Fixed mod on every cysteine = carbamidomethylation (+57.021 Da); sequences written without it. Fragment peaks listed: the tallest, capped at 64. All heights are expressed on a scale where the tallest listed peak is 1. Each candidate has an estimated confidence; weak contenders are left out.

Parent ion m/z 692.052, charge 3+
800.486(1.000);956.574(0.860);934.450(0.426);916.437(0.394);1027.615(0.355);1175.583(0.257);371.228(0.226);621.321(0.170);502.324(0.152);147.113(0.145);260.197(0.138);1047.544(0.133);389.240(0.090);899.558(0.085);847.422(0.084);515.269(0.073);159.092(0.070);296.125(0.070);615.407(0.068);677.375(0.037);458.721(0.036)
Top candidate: KIEYSPESLAGVGQLLEIK
Probability correct: 0.99
Modifications: none
Formula: C94H156N22O30
Intensity explained: 96%
Cleavages seen: 13 of 18
Organism: Pseudomonas putida
Neutral mass: 2073.134 Da
Stretches of unproven order: K1-E3, Y4-S5, P6-E7, G13-Q14
Marked peaks: 147.11: y1+; 260.20: y2+; 389.24: y3+; 502.32: y4+; 615.41: y5+; 800.49: y7+; 899.56: y8+; 956.57: y9+; 1027.62: y10+; 371.23: b3+; 621.32: b5+; 847.42: b7+; 934.45: b8+; 1047.54: b9+; 1175.58: b11+; 916.44: b8-H2O+; 458.72: b8-H2O++; 515.27: b9-H2O++

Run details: The material is from Pseudomonas putida KT2440. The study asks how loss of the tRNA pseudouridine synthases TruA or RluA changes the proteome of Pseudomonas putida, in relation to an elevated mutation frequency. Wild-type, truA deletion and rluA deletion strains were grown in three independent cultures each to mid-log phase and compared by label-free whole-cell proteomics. Sample conditions: strain: PaW85 (KT2440 isogenic); material: whole cells; genotype: truA deletion; medium: M9 glucose + casamino acids; time: mid-log phase. Proteolysis was carried out with trypsin. Source instrument: LTQ Orbitrap XL.